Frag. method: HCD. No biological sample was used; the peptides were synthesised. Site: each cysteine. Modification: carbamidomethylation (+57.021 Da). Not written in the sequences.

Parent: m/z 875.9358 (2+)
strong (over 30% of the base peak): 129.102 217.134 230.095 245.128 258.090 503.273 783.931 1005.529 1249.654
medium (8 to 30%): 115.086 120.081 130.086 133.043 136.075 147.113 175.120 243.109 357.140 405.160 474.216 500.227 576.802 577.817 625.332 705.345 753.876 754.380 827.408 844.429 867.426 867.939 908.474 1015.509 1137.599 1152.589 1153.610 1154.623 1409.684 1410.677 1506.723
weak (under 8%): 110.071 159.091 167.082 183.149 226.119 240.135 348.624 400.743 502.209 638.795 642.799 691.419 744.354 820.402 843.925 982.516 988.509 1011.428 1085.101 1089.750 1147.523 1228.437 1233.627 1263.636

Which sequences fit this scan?
1) PFPCPFPGCGKIFAR [0.99]

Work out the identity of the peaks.
120.08: imm. F, 133.04: imm. C(cam), 175.12: y1, 217.13: a2, 230.10: PC-CO internal, 245.13: b2, 258.09: PC internal, 405.16: FPC internal, 474.22: a4, 500.23: PGCGK internal, 502.21: b4, 503.27: y9(2+), 576.80: y10(2+), 625.33: y11(2+), 691.42: y6, 705.35: y12(2+), 744.35: b13-H2O(2+), 753.88: y13(2+), 754.38: y13(2+) 13C, 827.41: y14(2+), 867.43: precursor-NH3(2+), 908.47: y8, 988.51: y9-NH3, 1005.53: y9, 1152.59: y10, 1249.65: y11, 1409.68: y12, 1410.68: y12 13C, 1506.72: y13

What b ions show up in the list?
b2 and b4.

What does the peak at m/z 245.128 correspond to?
m/z 245.128: b2, the first 2 residues (PF), charge 1+.

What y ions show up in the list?
y1, y6, y8, y9, y10, y11, y12, y13 and y14.